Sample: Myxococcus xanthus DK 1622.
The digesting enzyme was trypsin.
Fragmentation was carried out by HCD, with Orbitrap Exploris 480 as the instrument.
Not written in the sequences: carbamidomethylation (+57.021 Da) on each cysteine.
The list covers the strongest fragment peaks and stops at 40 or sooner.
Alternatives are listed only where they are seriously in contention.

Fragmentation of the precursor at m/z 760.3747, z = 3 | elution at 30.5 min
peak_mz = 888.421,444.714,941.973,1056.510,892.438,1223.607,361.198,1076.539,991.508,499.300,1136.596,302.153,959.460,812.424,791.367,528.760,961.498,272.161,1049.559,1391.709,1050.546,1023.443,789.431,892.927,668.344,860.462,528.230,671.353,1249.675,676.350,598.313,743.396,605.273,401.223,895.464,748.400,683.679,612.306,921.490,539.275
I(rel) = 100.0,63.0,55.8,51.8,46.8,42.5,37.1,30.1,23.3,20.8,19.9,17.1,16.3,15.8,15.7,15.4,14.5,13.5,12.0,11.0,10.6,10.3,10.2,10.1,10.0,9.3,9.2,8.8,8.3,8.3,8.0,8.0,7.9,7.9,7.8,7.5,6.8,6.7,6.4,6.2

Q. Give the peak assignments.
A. 272.161: int IAS; 361.198: y2; 444.714: y7++; 528.230: int PSVED; 528.760: y9++; 605.273: y4; 612.306: b11++; 789.431: b7; 791.367: y6; 860.462: b8; 888.421: y7; 959.460: y8; 1056.510: y9; 1076.539: b10; 1223.607: b11; 1391.709: b13

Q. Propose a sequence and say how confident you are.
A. AQEPLHIASEFPAPSVEDWR 99%

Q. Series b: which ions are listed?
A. b7, b8, b10, b11 and b13.

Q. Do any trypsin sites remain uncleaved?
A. No.